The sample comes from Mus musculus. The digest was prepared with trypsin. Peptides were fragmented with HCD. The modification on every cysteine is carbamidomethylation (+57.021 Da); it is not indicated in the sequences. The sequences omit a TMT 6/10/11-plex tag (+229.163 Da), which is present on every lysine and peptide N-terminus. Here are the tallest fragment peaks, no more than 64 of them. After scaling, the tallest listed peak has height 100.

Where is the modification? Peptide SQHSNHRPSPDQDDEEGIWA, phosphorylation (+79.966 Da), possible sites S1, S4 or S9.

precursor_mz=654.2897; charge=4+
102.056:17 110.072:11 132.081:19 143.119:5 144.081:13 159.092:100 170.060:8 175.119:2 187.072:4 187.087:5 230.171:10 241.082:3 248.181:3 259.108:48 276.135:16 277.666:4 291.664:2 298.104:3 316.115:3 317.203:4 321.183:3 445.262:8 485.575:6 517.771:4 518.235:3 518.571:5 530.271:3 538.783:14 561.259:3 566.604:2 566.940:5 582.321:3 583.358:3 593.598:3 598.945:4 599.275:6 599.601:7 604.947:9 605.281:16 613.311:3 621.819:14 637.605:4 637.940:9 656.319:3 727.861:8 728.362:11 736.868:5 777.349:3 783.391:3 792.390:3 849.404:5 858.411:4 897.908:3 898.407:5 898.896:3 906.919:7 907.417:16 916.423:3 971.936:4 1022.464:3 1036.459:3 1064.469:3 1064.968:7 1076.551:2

Ion evidence (b7^2 at 538.783, b5 at 783.391 and b7 at 1076.551) fits S9, not S4. When tested against b1 at 317.203, b2 at 445.262 and b7^2 at 538.783, the placement at S9 holds and the placement at S1 does not. The modification is located at S9, i.e. SQHSNHRPS(+79.97)PDQDDEEGIWA.

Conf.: confident
Interpreted peaks: imm E (102.056); imm H (110.072); imm W (159.092); internal EG (187.072); intact tag (230.171); y2 (276.135); b3^2 (291.664); internal EEG-18 (298.104); internal EEG (316.115); b1 (317.203); b2 (445.262); b11^3 (518.235); b7-17^2 (530.271); b7^2 (538.783); b3 (582.321); b9-98^2 (621.819); b14^3 (637.605); b11-98^2 (727.861); b11-98^2 iso1 (728.362); b5 (783.391); b13-98^2 (849.404); b14-98^2 (906.919); b17-98^2 (1064.469); b17-98^2 iso1 (1064.968); b7 (1076.551)